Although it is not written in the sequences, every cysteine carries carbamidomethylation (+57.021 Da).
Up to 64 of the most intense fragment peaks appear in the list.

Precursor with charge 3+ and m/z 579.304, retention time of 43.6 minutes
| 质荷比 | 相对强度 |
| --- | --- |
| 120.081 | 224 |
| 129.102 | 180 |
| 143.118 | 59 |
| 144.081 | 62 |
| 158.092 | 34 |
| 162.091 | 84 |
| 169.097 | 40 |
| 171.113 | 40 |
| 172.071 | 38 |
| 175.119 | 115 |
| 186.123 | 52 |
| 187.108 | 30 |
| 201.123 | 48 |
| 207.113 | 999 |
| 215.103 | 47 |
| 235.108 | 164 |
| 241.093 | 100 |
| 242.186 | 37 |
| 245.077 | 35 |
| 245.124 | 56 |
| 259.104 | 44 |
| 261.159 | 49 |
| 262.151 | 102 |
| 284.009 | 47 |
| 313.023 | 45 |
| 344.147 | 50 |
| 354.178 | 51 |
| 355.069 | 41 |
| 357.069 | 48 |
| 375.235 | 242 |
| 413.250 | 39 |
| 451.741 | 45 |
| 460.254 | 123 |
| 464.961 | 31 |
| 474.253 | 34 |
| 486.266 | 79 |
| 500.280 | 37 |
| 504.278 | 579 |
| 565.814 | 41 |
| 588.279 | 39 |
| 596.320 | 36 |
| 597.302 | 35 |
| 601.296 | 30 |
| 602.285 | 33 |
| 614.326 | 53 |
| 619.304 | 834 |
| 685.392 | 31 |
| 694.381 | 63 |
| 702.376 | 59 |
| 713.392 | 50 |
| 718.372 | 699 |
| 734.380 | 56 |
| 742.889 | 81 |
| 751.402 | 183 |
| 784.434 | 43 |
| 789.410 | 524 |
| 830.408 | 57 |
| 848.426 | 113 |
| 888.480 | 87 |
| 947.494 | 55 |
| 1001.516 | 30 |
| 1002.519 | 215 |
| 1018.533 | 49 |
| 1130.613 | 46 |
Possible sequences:
- SFNGSLKNVAVDELSR	99%
Modifications: none
Calculated mass: 1734.8901 Da
Bond coverage: 12 of 15
From protein: Ribosyldihydronicotinamide dehydrogenase [quinone] (NQO2, P16083)
Position in protein: 17-32
Measured neutral mass: 1734.890 Da
Peak assignments:
* 120.081 = Imm-F
* 143.118 = int(VA-CO)
* 158.092 = y1-NH3
* 171.113 = int(VA)
* 172.071 = int(NG)
* 175.119 = y1
* 187.108 = int(VD-CO)
* 201.123 = int(SL)
* 207.113 = a2
* 215.103 = int(VD)
* 235.108 = b2
* 241.093 = int(NGS-H2O)
* 242.186 = int(LK)
* 245.077 = int(DE)
* 245.124 = y2-NH3
* 259.104 = int(NGS)
* 262.151 = y2
* 344.147 = int(VDE)
* 375.235 = y3
* 413.250 = int(KNVA)
* 474.253 = b9^2
* 486.266 = y4-H2O
* 504.278 = y4
* 565.814 = y10^2
* 588.279 = b6-H2O
* 601.296 = y5-H2O
* 619.304 = y5
* 694.381 = y13^2
* 718.372 = y6
* 734.380 = b7
* 742.889 = y14-NH3^2
* 751.402 = y14^2
* 789.410 = y7
* 830.408 = b8-H2O
* 848.426 = b8
* 888.480 = y8
* 947.494 = b9
* 1002.519 = y9
* 1018.533 = b10
* 1130.613 = y10

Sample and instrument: Taxon: Homo sapiens. Enzymatic digestion was performed using trypsin. Fragment ions were generated by HCD.